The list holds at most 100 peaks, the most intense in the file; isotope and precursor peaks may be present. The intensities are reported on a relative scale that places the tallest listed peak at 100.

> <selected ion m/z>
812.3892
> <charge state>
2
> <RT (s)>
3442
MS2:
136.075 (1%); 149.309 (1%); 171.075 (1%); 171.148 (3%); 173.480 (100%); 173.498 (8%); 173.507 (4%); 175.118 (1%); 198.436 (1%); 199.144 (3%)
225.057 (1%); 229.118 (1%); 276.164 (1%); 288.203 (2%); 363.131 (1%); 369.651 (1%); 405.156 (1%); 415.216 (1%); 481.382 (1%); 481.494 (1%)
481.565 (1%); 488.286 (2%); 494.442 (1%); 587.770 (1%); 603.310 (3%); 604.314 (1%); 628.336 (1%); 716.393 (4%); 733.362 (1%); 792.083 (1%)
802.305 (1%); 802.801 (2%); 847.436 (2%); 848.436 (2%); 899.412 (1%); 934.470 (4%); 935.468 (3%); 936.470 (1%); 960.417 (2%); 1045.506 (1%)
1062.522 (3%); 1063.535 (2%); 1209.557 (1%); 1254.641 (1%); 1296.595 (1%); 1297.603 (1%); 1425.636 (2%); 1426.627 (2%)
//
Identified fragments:
ion	m/z
a2	171.15
y1	175.12
b2	199.14
y2	288.20
internal-SM(+15.99)Q	363.13
b4	415.22
y4	488.29
y5	603.31
y5 13C	604.31
y6	716.39
y7	847.44
y7 13C	848.44
y8	934.47
y8 13C	935.47
y8 13C2	936.47
y9-NH3	1045.51
y9	1062.52
y9 13C	1063.54
y10	1209.56
y11	1296.60
y11 13C	1297.60
y12	1425.64
y12 13C	1426.63
Peptide matches: {"VVESM(+15.99)QSMLDAEIR": "firm, 99%"}
Modified residues: oxidation on M5
Chemical formula: C66H114N18O25S2
Calculated monoisotopic mass: 1622.7644 Da
Explained intensity: 26%
Bonds covered: 11 of 13
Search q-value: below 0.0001
Neutral mass: 1622.764 Da
Order taken from the database: A11-E12

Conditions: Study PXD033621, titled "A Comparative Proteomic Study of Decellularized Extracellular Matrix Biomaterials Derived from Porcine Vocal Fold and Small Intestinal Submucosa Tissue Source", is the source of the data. Biological source: Sus scrofa. Sample conditions: material: vocal fold; treatment: decellularized. Proteolysis was carried out with trypsin. Instrument: Orbitrap Fusion.